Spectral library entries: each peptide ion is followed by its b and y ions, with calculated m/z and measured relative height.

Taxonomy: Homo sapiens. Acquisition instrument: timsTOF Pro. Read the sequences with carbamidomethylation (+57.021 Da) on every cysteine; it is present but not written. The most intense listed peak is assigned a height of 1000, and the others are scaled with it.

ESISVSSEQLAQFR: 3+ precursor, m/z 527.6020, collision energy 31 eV
picco 217.082: 232 [b2] / picco 330.166: 213 [b3] / picco 450.246: 225 [y3] / picco 521.283: 501 [y4] / picco 603.298: 249 [b6] / picco 634.367: 1000 [y5] / picco 690.330: 160 [b7] / picco 762.426: 211 [y6] / picco 819.373: 107 [b8] / picco 891.468: 172 [y7]
picco 947.432: 191 [b9] / picco 978.500: 191 [y8] / picco 1065.532: 56 [y9] / picco 1164.601: 206 [y10] / picco 1251.633: 220 [y11]

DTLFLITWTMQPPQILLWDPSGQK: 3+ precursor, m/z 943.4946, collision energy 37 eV
picco 330.166: 777 [b3] / picco 516.278: 396 [y5] / picco 691.377: 712 [y12^2+] / picco 703.403: 475 [b6] / picco 739.904: 1000 [y13^2+] / picco 803.933: 662 [y14^2+] / picco 804.450: 727 [b7] / picco 817.384: 676 [y7] / picco 930.468: 712 [y8] / picco 990.529: 626 [b8]
picco 1013.017: 151 [y17^2+] / picco 1043.552: 137 [y9] / picco 1063.541: 374 [y18^2+] / picco 1091.577: 201 [b9] / picco 1381.747: 611 [y12]

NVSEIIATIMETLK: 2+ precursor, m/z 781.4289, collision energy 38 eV
picco 430.193: 629 [b4] / picco 490.287: 871 [y4] / picco 543.277: 807 [b5] / picco 621.328: 992 [y5] / picco 656.361: 1000 [b6] / picco 734.412: 637 [y6] / picco 835.459: 766 [y7] / picco 906.496: 637 [y8] / picco 1019.581: 323 [y9] / picco 1132.665: 492 [y10]
picco 1348.739: 492 [y12]

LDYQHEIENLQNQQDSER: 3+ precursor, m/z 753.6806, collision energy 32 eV
picco 438.694: 829 [y7^2+] / picco 502.723: 614 [y8^2+] / picco 506.221: 450 [y4] / picco 514.738: 628 [b8^2+] / picco 559.265: 950 [y9^2+] / picco 571.759: 600 [b9^2+] / picco 628.301: 779 [b10^2+] / picco 634.279: 679 [y5] / picco 657.299: 686 [b5] / picco 692.331: 1000 [b11^2+]
picco 749.352: 950 [b12^2+] / picco 762.338: 329 [y6] / picco 786.342: 307 [b6] / picco 813.381: 843 [b13^2+] / picco 870.401: 586 [y14^2+] / picco 876.381: 536 [y7] / picco 877.411: 579 [b14^2+] / picco 899.426: 622 [b7] / picco 1004.439: 164 [y8] / picco 1028.468: 850 [b8]
picco 1142.511: 421 [b9] / picco 1255.595: 579 [b10] / picco 1383.654: 707 [b11]

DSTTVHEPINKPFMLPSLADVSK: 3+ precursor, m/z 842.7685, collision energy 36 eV
picco 333.213: 377 [y3] / picco 604.323: 482 [y11^2+] / picco 611.807: 592 [b11^2+] / picco 641.289: 293 [b6] / picco 652.850: 571 [y12^2+] / picco 660.333: 1000 [b12^2+] / picco 716.897: 440 [y13^2+] / picco 719.393: 555 [y7] / picco 733.867: 476 [b13^2+] / picco 770.332: 319 [b7]
picco 816.446: 356 [y8] / picco 855.930: 529 [b15^2+] / picco 878.987: 623 [y16^2+] / picco 929.530: 215 [y9] / picco 943.508: 607 [y17^2+] / picco 980.468: 476 [b9] / picco 1004.514: 775 [b18^2+] / picco 1012.038: 246 [y18^2+] / picco 1060.571: 47 [y10] / picco 1061.572: 534 [y19^2+]
picco 1094.511: 581 [b10] / picco 1097.546: 246 [b20^2+] / picco 1190.596: 283 [b22^2+] / picco 1207.639: 167 [y11] / picco 1222.606: 345 [b11] / picco 1304.692: 230 [y12]

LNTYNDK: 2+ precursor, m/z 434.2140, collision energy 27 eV
picco 376.183: 757 [y3] / picco 539.246: 1000 [y4] / picco 606.288: 500 [b5] / picco 640.294: 816 [y5] / picco 754.337: 603 [y6]

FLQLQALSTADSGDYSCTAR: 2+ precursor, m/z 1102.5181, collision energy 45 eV
picco 389.218: 743 [b3] / picco 594.266: 83 [y5] / picco 630.361: 440 [b5] / picco 701.398: 945 [b6] / picco 814.482: 973 [b7] / picco 1016.410: 1000 [y9] / picco 1131.437: 899 [y10] / picco 1202.474: 321 [y11] / picco 1275.658: 532 [b12] / picco 1303.522: 293 [y12]
picco 1390.554: 697 [y13] / picco 1574.675: 899 [y15]

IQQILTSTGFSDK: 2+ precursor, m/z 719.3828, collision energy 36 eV
picco 262.140: 368 [y2] / picco 370.208: 889 [b3] / picco 483.293: 438 [b4] / picco 553.262: 660 [y5] / picco 596.377: 69 [b5] / picco 654.309: 139 [y6] / picco 697.424: 368 [b6] / picco 741.341: 674 [y7] / picco 842.389: 597 [y8] / picco 955.473: 1000 [y9]
picco 1068.557: 701 [y10] / picco 1196.616: 493 [y11]

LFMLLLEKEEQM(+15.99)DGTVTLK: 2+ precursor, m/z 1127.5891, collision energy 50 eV
picco 361.245: 496 [y3] / picco 392.200: 1000 [b3] / picco 618.368: 901 [b5] / picco 618.382: 81 [y6] / picco 1008.503: 775 [y9] / picco 1137.546: 793 [y10] / picco 1394.683: 423 [y12]

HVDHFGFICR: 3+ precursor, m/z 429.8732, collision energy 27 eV
picco 245.114: 364 [b4^2+] / picco 335.150: 239 [y2] / picco 352.162: 732 [b3] / picco 448.234: 607 [y3] / picco 489.220: 579 [b4] / picco 526.243: 354 [y8^2+] / picco 595.302: 641 [y4] / picco 652.324: 1000 [y5] / picco 693.310: 234 [b6] / picco 799.392: 431 [y6]
picco 936.451: 153 [y7]